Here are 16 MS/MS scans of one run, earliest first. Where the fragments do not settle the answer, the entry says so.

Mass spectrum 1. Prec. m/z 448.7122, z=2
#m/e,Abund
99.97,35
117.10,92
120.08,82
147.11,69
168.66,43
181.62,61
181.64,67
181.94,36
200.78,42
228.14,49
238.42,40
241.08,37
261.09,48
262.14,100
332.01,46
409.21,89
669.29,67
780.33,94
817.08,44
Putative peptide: VQEMFDK
How sure: 0.65
Close rivals: none
Peak assignments:
262.14 y2+
780.33 y6-NH3+
409.21 y3+
120.08 imm. F
147.11 y1+
669.29 y5+
228.14 b2+
261.09 int EM

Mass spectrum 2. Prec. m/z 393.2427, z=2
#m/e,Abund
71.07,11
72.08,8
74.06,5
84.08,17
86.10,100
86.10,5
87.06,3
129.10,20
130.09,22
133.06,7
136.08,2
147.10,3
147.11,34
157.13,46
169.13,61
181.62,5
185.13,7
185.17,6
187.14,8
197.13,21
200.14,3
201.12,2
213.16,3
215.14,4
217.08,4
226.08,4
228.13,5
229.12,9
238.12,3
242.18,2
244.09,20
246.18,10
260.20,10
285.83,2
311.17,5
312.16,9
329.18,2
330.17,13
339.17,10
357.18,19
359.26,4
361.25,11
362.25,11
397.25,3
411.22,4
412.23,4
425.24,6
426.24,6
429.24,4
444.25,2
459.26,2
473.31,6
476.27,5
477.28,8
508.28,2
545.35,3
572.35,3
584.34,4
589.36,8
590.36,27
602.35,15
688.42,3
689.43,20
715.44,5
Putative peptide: unknown

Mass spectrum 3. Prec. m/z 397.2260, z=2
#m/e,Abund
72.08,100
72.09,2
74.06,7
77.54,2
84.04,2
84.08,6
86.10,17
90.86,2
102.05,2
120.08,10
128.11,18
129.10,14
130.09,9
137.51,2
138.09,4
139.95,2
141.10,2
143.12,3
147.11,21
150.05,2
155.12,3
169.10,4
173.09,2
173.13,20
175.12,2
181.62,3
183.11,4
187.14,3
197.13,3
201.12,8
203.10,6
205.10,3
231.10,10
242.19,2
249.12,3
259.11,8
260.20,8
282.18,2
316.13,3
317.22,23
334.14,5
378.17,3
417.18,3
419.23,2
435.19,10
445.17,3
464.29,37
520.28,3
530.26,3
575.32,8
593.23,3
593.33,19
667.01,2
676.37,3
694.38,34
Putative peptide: VTEFGLK
How sure: 0.98
Close rivals: none
Molecular formula: C37H60N8O11; Error: -0.9 ppm; Bond coverage: 6 of 6
Peak assignments:
72.08 imm. V
464.29 y4+
694.38 y6+
317.22 y3+
147.11 y1+
173.13 a2+
593.33 y5+
86.10 imm. L/I
129.10 y1-H2O+
231.10 int TE
120.08 imm. F
435.19 int TEFG
130.09 y1-NH3+
260.20 y2+
575.32 y5-H2O+
201.12 b2+
74.06 imm. T
84.08 imm. K-NH3
203.10 int TE-CO
334.14 int EFG
183.11 b2-H2O+
205.10 int FG
316.13 int EFG-H2O
676.37 y6-H2O+
378.17 int TEF
242.19 y2-H2O+
84.04 imm. E-H2O
102.05 imm. E

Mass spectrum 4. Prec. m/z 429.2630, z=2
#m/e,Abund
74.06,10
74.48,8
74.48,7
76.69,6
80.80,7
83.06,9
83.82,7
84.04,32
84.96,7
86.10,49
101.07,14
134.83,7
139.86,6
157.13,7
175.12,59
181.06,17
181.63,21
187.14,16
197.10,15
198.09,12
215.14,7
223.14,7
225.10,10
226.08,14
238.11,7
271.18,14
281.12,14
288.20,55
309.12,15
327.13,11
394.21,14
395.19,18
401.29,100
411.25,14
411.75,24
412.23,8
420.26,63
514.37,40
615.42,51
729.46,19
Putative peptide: QNTLLLR
How sure: 0.98
Close rivals: none
Molecular formula: C37H68N12O11; Error: -1.9 ppm; Bond coverage: 6 of 6
Peak assignments:
401.29 y3+
420.26 precursor-H2O++
175.12 y1+
288.20 y2+
615.42 y5+
86.10 imm. L/I
514.37 y4+
84.04 imm. Q-NH3
729.46 y6+
187.14 int TL-CO
226.08 b2-NH3+
101.07 a1+
271.18 y2-NH3+
327.13 b3-NH3+
225.10 b2-H2O+
74.06 imm. T
215.14 int TL

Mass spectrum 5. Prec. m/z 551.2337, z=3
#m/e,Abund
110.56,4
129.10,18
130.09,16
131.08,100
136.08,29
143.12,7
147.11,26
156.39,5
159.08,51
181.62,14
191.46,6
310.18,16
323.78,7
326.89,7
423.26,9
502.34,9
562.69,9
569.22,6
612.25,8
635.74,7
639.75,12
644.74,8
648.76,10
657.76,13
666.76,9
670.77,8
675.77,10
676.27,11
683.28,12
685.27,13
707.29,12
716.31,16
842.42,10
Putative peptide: not identified

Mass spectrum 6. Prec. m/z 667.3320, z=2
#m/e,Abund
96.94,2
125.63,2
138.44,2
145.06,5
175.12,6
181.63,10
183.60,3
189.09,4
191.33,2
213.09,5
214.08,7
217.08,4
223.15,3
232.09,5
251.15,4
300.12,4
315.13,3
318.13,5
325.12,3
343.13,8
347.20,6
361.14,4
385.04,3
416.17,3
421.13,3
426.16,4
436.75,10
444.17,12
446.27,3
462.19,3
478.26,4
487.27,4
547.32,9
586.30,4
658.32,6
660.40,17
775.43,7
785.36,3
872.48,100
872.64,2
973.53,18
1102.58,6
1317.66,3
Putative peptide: unknown

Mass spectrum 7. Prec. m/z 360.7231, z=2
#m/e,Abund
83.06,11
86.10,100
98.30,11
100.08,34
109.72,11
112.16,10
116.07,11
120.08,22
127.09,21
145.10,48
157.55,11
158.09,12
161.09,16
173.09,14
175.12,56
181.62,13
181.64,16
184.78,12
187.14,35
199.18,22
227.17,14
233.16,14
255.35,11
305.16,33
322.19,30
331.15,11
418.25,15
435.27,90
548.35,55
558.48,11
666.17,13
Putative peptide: no confident match

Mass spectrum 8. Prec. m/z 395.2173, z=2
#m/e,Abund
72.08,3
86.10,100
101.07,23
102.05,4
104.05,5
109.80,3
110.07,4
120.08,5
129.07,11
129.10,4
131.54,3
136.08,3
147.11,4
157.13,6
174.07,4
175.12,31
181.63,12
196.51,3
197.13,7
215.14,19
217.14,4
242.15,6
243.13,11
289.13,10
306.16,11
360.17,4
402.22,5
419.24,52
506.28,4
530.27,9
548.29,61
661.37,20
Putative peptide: GALELMR
How sure: 0.90
Close rivals: none
Molecular formula: C33H60N10O10S; Error: -1.8 ppm; Bond coverage: 5 of 6
Peak assignments:
86.10 imm. L/I
548.29 y4+
419.24 y3+
175.12 y1+
101.07 a2+
661.37 y5+
215.14 int LE-CO
129.07 b2+
306.16 y2+
243.13 int LE
289.13 y2-NH3+
530.27 y4-H2O+
242.15 b3+
402.22 y3-NH3+
104.05 imm. M
102.05 imm. E

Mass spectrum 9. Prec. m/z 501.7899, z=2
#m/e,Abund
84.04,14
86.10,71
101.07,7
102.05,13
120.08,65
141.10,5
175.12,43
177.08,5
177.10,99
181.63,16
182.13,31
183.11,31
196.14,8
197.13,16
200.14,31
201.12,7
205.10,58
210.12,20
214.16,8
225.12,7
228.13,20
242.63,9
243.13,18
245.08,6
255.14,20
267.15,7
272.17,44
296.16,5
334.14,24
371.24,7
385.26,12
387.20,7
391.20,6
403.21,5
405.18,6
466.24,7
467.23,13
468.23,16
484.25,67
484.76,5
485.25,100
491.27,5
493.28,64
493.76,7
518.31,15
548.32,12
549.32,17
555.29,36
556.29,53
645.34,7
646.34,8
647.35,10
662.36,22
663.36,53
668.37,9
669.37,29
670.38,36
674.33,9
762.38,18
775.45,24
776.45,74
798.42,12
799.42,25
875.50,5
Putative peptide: QVINYLPR
How sure: 0.95
Close rivals: none
Molecular formula: C46H75N13O12; Error: -0.6 ppm; Bond coverage: 6 of 7
Peak assignments:
86.10 imm. L/I
493.28 precursor-NH3++
272.17 y2+
175.12 y1+
200.14 a2+
775.45 y6+
662.36 y5+
228.13 b2+
255.14 y2-NH3+
210.12 b2-H2O+
84.04 imm. Q-NH3
548.32 y4+
385.26 y3+
101.07 a1+
645.34 y5-NH3+
391.20 int INY

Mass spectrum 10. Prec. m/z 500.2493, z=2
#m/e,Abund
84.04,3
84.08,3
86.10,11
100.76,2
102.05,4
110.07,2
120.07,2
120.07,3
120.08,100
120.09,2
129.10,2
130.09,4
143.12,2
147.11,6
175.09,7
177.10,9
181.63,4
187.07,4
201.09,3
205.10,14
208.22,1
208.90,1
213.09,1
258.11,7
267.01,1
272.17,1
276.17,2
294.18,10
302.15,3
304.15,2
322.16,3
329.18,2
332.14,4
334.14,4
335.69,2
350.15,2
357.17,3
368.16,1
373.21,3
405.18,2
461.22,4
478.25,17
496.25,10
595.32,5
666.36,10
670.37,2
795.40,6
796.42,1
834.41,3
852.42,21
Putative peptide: no peptide assigned

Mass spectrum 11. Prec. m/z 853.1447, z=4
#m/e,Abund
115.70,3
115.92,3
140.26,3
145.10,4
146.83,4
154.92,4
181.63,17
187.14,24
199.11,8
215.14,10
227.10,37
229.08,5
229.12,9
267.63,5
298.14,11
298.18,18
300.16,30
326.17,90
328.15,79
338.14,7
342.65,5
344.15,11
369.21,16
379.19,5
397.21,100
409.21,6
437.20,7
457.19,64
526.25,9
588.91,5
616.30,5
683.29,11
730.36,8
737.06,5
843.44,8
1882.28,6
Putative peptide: unassigned

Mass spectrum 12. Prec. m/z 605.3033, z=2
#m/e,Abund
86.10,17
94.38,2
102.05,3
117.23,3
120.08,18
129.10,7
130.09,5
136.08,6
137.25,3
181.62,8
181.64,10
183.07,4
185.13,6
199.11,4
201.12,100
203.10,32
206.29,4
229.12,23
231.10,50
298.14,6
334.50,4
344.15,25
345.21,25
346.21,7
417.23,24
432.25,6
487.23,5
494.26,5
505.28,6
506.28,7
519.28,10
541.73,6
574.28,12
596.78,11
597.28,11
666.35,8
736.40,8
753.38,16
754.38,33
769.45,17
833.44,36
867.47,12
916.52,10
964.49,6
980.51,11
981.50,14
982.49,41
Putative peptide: DIDLSFSSPTK
How sure: 0.98
Close rivals: none
Molecular formula: C53H84N12O20; Error: -0.4 ppm; Bond coverage: 7 of 10
Peak assignments:
201.12 a2+
344.15 b3+
345.21 y3+
229.12 b2+
120.08 imm. F
86.10 imm. L/I
753.38 y7+
981.50 y9+
597.28 precursor-NH3++ 13C
596.78 precursor-NH3++
519.28 y5+
666.35 y6+
129.10 y1-H2O+
432.25 y4+
130.09 y1-NH3+
199.11 int PT

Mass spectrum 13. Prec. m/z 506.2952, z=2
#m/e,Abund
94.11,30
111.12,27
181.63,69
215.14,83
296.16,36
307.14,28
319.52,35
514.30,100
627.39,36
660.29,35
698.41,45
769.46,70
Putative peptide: ELAALPELR
How sure: 0.95
Close rivals: none
Molecular formula: C45H78N12O14; Error: -0.2 ppm; Bond coverage: 4 of 8
Peak assignments:
514.30 y4+
215.14 a2+
769.46 y7+
698.41 y6+
296.16 b3-H2O+
627.39 y5+

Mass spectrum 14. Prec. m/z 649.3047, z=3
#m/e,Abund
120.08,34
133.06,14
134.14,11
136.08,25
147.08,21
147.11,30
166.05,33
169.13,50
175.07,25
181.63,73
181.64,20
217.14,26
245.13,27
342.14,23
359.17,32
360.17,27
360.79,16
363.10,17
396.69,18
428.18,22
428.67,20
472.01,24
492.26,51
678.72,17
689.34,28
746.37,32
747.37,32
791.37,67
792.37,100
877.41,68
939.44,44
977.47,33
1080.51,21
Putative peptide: unknown

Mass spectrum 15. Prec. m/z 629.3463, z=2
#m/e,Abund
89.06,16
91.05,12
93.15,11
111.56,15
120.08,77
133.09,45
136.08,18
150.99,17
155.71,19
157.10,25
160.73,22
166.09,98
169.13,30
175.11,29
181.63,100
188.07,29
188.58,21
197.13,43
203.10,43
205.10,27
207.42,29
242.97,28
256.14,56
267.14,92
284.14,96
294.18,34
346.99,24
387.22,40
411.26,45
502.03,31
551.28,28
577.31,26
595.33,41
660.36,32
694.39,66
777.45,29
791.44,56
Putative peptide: unidentified

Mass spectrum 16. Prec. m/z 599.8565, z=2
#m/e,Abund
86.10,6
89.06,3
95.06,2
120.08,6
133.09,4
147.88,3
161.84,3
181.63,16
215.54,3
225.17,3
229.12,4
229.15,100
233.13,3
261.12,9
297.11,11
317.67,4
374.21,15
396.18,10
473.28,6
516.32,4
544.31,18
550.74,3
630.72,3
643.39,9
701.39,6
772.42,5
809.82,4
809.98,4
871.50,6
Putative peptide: unidentified

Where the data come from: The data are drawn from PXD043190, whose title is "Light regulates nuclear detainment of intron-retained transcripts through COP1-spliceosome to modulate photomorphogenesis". The origin of the sample is Arabidopsis thaliana. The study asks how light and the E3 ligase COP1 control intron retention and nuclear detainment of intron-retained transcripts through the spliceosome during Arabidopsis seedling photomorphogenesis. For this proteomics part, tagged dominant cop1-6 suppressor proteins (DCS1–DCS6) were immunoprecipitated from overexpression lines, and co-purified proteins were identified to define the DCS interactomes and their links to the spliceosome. Conditions of this sample: genotype: DCS1 overexpression (YFP tag); treatment: immunoprecipitation bait DCS1 (YFP tag). Proteins were cut into peptides with trypsin. Peptides were fragmented with HCD and the spectra were recorded on Orbitrap Fusion.